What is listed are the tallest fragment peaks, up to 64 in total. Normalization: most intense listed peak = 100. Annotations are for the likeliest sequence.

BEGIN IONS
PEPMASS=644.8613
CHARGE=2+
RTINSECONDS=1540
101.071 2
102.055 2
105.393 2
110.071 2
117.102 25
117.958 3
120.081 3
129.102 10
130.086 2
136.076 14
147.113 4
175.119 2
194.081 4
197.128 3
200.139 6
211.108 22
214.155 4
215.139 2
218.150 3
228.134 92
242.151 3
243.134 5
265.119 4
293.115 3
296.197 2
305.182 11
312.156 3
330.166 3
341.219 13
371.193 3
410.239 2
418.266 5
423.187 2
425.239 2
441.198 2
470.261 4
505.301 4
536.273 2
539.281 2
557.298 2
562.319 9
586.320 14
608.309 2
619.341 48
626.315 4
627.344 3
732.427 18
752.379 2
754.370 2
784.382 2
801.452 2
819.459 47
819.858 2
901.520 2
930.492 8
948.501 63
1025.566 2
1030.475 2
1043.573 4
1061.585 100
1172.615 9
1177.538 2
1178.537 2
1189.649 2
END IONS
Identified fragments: 147.11 = y1, 218.15 = y2, 305.18 = y3, 418.27 = y4, 505.30 = y5, 562.32 = y6, 619.34 = y7, 732.43 = y8, 819.46 = y9, 948.50 = y10, 1061.59 = y11, 1189.65 = y12, 228.13 = b2, 341.22 = b3, 470.26 = b4, 557.30 = b5, 129.10 = y1-H2O, 130.09 = y1-NH3, 801.45 = y9-H2O, 930.49 = y10-H2O, 1043.57 = y11-H2O, 1172.62 = y12-NH3, 586.32 = y12-H2O²⁺, 211.11 = b2-NH3, 539.28 = b5-H2O, 200.14 = a2, 214.16 = QI-CO internal, 215.14 = IE-CO internal, 242.15 = QI internal, 243.13 = IE internal, 312.16 = IES-H2O internal, 330.17 = IES internal, 371.19 = QIE internal, 101.07 = imm(Q), 102.06 = imm(E)
Best candidate: VQIESLGGSISAK
Reliability: confident
Modifications: none | Calculated mass: 1287.7034 Da | Error: +3.6 ppm | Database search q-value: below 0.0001 | Protein: histidine kinase (Celly_3194, F0REJ6) | Protein positions: 738-750 | Organism: Cellulophaga lytica

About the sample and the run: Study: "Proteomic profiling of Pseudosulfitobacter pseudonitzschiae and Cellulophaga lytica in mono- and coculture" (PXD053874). Organisms in this study: Cellulophaga lytica and Pseudosulfitobacter pseudonitzschiae. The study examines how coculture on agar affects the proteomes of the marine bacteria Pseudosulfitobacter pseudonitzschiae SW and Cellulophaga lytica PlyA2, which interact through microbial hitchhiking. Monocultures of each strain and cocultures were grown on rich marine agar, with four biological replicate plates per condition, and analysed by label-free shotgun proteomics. Conditions of this sample: material: cells from agar colonies; medium: RMAR agar (1.2% agar). Protease for the digest: trypsin. For these measurements the instrument was Orbitrap Exploris 480 and fragmentation was done by HCD.